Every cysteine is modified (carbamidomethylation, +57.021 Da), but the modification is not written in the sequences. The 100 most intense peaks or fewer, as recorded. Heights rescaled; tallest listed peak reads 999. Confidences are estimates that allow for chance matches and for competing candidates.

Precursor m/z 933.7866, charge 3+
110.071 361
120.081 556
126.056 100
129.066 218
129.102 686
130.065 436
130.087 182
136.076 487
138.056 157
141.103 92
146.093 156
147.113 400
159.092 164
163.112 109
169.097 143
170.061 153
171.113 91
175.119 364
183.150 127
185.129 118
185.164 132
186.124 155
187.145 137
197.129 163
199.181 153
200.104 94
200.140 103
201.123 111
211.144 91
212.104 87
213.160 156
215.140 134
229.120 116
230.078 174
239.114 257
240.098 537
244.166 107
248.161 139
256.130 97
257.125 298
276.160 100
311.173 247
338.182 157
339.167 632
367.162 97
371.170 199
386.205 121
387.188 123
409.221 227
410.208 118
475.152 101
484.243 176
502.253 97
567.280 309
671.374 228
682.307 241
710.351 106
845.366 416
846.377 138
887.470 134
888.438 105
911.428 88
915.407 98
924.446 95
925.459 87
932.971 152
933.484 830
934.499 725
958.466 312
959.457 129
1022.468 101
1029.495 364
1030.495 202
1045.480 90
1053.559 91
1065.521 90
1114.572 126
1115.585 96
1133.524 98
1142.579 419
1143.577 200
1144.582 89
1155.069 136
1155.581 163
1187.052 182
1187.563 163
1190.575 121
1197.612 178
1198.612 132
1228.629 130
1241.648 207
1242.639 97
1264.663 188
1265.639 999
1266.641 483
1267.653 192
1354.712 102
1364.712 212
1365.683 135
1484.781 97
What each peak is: y1-H2O at 129.102, y1-NH3 at 130.087, imm Y at 136.076, y1 at 147.113, b2-H2O at 239.114, b2-NH3 at 240.098, b2 at 257.125, y2 at 276.160, b3-H2O at 338.182, b3-NH3 at 339.167, y3-H2O at 386.205, y3-NH3 at 387.188, b4-H2O at 409.221, b4-NH3 at 410.208, internal PM(ox)DD at 475.152, y4 at 567.280, y5 at 682.307, y6 at 845.366, y8 at 1029.495, y8 isotope at 1030.495, y9 at 1142.579, y9 isotope at 1143.577, y9 2nd isotope at 1144.582, y10 at 1241.648
Peptide call: QQVAPM(ox)DDETGKELVLALYDYQEK (very strong, 99%)
Modified residues: oxidation on M6
Formula: C122H191N29O44S
Precursor error: +2.1 ppm
Explained intensity: 33%
Bond coverage: 9 of 23
Protein match: Spectrin alpha chain, non-erythrocytic 1 (SPTAN1, G1T346)
Measured neutral mass: 2798.338 Da

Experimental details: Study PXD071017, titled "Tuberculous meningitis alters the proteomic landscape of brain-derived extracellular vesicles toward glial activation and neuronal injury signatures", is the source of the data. The sample derives from Oryctolagus cuniculus. Conditions of this sample: material: brain-derived extracellular vesicles. Protein digestion was performed with trypsin. Tandem mass spectra were obtained on Orbitrap Exploris 240.